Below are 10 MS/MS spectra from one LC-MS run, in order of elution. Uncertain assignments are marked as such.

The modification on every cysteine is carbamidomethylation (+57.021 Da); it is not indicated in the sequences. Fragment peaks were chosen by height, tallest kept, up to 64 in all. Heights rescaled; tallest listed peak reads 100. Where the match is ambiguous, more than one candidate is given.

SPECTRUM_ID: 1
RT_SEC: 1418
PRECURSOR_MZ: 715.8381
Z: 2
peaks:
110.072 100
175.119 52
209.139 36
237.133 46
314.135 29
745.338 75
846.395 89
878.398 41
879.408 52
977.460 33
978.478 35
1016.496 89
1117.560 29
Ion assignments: 175.119 y(1) | 314.135 b(3) | 745.338 y(6) | 846.395 y(7) | 1016.496 y(9) | 1117.560 y(10)
Best candidate: DPTTGITPSEQER
Estimated probability: 0.90
Also possible: nothing close
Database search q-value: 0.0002
Observed mass: 1429.662 Da

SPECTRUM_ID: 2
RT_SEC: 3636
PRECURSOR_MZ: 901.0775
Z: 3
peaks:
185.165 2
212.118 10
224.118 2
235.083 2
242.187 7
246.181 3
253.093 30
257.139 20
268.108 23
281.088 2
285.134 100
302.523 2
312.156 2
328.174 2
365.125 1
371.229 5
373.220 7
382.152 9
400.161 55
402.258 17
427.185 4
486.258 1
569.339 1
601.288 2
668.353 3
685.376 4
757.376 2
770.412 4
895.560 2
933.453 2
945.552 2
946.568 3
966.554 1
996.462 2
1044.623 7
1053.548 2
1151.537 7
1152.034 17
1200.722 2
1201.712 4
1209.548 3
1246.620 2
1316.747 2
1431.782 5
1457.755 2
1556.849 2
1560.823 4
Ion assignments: 253.093 internal HD | 257.139 a(2) | 285.134 b(2) | 312.156 internal DPV | 382.152 b(3)-H2O | 400.161 b(3) | 402.258 y(3) | 427.185 internal DPVD | 668.353 y(6)-NH3 | 685.376 y(6) | 1151.537 y(19)++ | 1152.034 y(19)++ M+1
Best candidate: FHDPVDDETYLYTQYEPADARR
Estimated probability: 0.60
Also possible: another sequence or form (prob. 0.40)
Observed mass: 2700.211 Da

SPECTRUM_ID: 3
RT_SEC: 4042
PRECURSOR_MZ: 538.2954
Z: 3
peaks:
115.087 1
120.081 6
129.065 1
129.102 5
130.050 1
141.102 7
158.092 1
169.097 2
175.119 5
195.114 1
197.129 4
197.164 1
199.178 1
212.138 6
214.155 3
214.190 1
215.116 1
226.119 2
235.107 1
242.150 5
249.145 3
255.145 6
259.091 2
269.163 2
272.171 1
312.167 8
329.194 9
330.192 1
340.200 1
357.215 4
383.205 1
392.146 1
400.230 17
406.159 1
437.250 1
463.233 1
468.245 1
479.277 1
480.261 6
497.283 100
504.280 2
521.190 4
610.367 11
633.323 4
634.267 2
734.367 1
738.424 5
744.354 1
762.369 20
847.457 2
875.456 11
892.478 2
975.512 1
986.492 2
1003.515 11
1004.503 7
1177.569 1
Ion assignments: 120.081 imm. F | 129.065 internal AG | 141.102 internal PA-CO | 158.092 y(1)-NH3 | 169.097 internal PA | 175.119 y(1) | 214.155 internal IQ-CO | 214.190 a(2) | 226.119 internal PAG | 242.150 internal IQ | 249.145 y(5)++ | 255.145 y(2)-NH3 | 259.091 internal EE | 272.171 y(2) | 312.167 y(3)-NH3 | 329.194 y(3) | 357.215 b(3) | 383.205 y(4)-NH3 | 392.146 internal DFE | 400.230 y(4) | 406.159 internal FEE | 480.261 y(5)-NH3 | 497.283 y(5) | 504.280 b(4) | 521.190 internal DFEE | 610.367 y(6) | 633.323 b(5) | 734.367 a(6) | 738.424 y(7) | 744.354 b(6)-H2O | 762.369 b(6) | 847.457 a(7) | 875.456 b(7) | 975.512 a(8) | 986.492 b(8)-NH3 | 1003.515 b(8)
Best candidate: KLDFEEIQIPAGPR
Estimated probability: 0.99
Also possible: nothing close
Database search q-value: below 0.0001
Observed mass: 1611.864 Da

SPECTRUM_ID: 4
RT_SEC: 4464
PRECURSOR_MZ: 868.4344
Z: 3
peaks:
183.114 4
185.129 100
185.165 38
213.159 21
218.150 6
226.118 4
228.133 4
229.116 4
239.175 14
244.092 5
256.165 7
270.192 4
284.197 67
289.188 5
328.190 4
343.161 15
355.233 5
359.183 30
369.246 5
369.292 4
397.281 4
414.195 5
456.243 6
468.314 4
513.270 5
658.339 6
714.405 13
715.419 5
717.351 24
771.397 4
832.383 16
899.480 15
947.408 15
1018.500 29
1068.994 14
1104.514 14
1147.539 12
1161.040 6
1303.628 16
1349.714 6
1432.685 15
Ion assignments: 185.129 b(2) | 185.165 internal LV-CO | 213.159 internal LV | 228.133 internal LN | 229.116 internal DL | 244.092 internal EN | 270.192 internal RL | 284.197 b(3) | 343.161 internal LND | 359.183 y(6)++ | 397.281 b(4) | 468.314 b(5) | 714.405 b(12)++ | 717.351 y(6) | 832.383 y(7) | 947.408 y(8)
Best candidate: ALVLAFNKWDRLNDDDLENADR
Estimated probability: 0.90
Also possible: nothing close
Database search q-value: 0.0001
Observed mass: 2602.281 Da

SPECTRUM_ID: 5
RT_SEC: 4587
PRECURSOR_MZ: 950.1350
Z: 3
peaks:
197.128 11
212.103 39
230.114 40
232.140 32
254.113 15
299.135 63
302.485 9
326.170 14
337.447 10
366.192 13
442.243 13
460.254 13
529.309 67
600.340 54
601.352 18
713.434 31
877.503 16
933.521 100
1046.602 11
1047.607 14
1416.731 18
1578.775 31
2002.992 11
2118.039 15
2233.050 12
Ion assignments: 212.103 b(3)-H2O | 230.114 b(3) | 299.135 b(4)-H2O | 326.170 internal PVE | 366.192 y(6)++ | 442.243 y(4)-H2O | 460.254 y(4) | 1578.775 b(15) | 2002.992 b(19) | 2118.039 b(20) | 2233.050 b(21)
Best candidate: GATSPVEAFTQGRFEPVIDDDRGLDR
Estimated probability: 0.30
Also possible: GATSPVEAFTQGRFEPVLDDDRGLDR (prob. 0.30); another sequence or form (prob. 0.40)
Observed mass: 2847.383 Da

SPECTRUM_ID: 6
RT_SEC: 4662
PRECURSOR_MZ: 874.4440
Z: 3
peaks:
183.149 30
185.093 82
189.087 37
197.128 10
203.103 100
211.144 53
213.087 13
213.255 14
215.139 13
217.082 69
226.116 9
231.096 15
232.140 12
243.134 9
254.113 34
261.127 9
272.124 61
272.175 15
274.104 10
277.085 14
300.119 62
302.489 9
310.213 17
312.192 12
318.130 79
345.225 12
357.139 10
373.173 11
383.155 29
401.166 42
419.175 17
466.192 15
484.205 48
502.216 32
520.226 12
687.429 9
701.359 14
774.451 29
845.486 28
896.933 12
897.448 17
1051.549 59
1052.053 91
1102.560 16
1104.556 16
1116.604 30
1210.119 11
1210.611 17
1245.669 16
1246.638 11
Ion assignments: 185.093 b(2)-H2O | 203.103 b(2) | 272.124 b(3)-H2O | 300.119 internal TSE-H2O | 310.213 internal PLV | 312.192 internal TPL | 318.130 internal TSE | 401.166 b(4)-H2O | 419.175 b(4) | 502.216 b(5)-H2O | 520.226 b(5) | 701.359 y(7) | 1051.549 y(20)++ | 1052.053 y(20)++ M+1 | 1210.119 y(23)++ | 1210.611 y(23)++ M+1
Best candidate: TTSETPLVSVLDETGRYAPSAAAER
Estimated probability: 0.60
Also possible: another sequence or form (prob. 0.40)
Observed mass: 2620.310 Da

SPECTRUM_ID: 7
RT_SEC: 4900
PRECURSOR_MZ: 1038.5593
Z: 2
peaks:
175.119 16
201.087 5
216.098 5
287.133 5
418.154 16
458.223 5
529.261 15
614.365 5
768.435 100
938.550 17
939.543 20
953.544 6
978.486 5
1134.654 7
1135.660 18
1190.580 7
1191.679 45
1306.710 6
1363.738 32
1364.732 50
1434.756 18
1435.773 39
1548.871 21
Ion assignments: 175.119 y(1) | 201.087 b(2) | 216.098 internal GSA | 458.223 b(5) | 529.261 b(6) | 614.365 y(6) | 768.435 y(8) | 938.550 y(10) | 1134.654 y(12) | 1191.679 y(13) | 1306.710 y(14) | 1363.738 y(15) | 1364.732 y(15) M+1 | 1434.756 y(16)
Best candidate: AEIGSALAGDGPVGLPGPASIAR
Estimated probability: 0.99
Also possible: nothing close
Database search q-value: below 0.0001
Observed mass: 2075.104 Da

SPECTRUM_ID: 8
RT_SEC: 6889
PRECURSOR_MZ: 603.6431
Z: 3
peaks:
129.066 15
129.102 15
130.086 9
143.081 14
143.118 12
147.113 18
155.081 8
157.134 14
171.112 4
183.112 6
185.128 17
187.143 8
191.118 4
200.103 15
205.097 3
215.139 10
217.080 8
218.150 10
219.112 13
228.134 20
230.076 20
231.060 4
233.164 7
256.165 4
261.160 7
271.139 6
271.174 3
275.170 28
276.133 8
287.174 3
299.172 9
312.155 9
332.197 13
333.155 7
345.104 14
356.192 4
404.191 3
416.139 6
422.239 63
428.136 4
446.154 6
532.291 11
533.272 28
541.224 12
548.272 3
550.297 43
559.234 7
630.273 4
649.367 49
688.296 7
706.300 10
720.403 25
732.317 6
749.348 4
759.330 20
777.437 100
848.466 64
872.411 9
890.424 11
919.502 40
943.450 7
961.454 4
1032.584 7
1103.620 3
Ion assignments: 129.066 internal AG | 129.102 y(1)-H2O | 130.086 y(1)-NH3 | 143.081 internal AA | 143.118 internal AV-CO | 147.113 y(1) | 157.134 internal AL-CO | 171.112 internal AV | 185.128 internal AL | 187.143 internal TL-CO | 191.118 internal FA-CO | 200.103 internal AAG | 205.097 internal FG | 215.139 internal TL | 217.080 internal DT | 218.150 y(2) | 219.112 internal FA | 228.134 internal VQ | 230.076 b(3) | 231.060 internal DD | 233.164 internal LF-CO | 256.165 internal ALA | 261.160 internal LF | 271.139 internal AAGA | 275.170 y(3) | 276.133 internal QF | 299.172 internal AVQ | 332.197 internal LFA | 333.155 internal QFG | 345.104 b(4) | 356.192 internal GAVQ | 404.191 internal QFGA | 422.239 y(4) | 428.136 b(5)-H2O | 446.154 b(5) | 533.272 y(5)-NH3 | 541.224 b(6)-H2O | 550.297 y(5) | 559.234 b(6) | 649.367 y(6) | 688.296 b(7)-H2O | 706.300 b(7) | 720.403 y(7) | 759.330 b(8)-H2O | 848.466 y(9) | 872.411 b(9)-H2O | 890.424 b(9) | 919.502 y(10) | 943.450 b(10)-H2O | 961.454 b(10) | 1032.584 y(11) | 1103.620 y(12)
Best candidate: GGDDTLFALAAGAVQFGAK
Estimated probability: 0.99
Also possible: nothing close
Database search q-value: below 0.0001
Observed mass: 1807.907 Da

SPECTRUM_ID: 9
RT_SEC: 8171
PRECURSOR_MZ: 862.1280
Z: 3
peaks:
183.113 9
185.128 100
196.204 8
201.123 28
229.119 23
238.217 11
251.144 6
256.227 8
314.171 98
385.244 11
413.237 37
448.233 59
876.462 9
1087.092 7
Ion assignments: 183.113 internal TV-H2O | 185.128 b(2) | 201.123 internal TV | 229.119 internal EV | 314.171 b(3) | 385.244 a(4) | 413.237 b(4) | 448.233 y(4) | 876.462 y(8)
Best candidate: AIEVVDLLDDDALRGLTVLDAMAR
Estimated probability: 0.60
Also possible: another sequence or form (prob. 0.40)
Observed mass: 2583.362 Da

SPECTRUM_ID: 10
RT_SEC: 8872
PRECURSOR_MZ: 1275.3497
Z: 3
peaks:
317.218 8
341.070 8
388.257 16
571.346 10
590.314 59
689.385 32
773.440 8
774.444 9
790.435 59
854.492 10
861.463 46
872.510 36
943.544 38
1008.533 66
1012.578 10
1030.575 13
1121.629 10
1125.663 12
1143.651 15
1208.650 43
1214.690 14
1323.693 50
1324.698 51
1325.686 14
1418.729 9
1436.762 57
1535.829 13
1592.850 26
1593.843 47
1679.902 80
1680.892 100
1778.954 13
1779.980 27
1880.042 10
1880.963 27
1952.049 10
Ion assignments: 317.218 y(3) | 388.257 y(4) | 590.314 y(6) | 689.385 y(7) | 773.440 b(7) | 790.435 y(8) | 854.492 b(8)-H2O | 861.463 y(9) | 872.510 b(8) | 943.544 b(9) | 1008.533 y(10) | 1012.578 b(10)-H2O | 1030.575 b(10) | 1121.629 y(11) | 1125.663 b(11)-H2O | 1143.651 b(11) | 1208.650 y(12) | 1214.690 b(12) | 1323.693 y(13) | 1324.698 y(13) M+1 | 1436.762 y(14) | 1535.829 y(15) | 1592.850 y(16) | 1593.843 y(16) M+1 | 1679.902 y(17) | 1680.892 y(17) M+1 | 1778.954 y(18)
Best candidate: SITKTELVASIASATGQSQATVSGVLDSLFATVSDAVAK
Estimated probability: 0.99
Also possible: nothing close
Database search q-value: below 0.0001
Observed mass: 3823.027 Da

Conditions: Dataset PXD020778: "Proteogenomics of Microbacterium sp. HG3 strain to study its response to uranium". organism=Microbacterium sp. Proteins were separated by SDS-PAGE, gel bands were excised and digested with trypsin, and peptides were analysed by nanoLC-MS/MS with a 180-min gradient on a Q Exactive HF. Digestion of the proteins employed trypsin. Analysis was carried out on Q Exactive HF.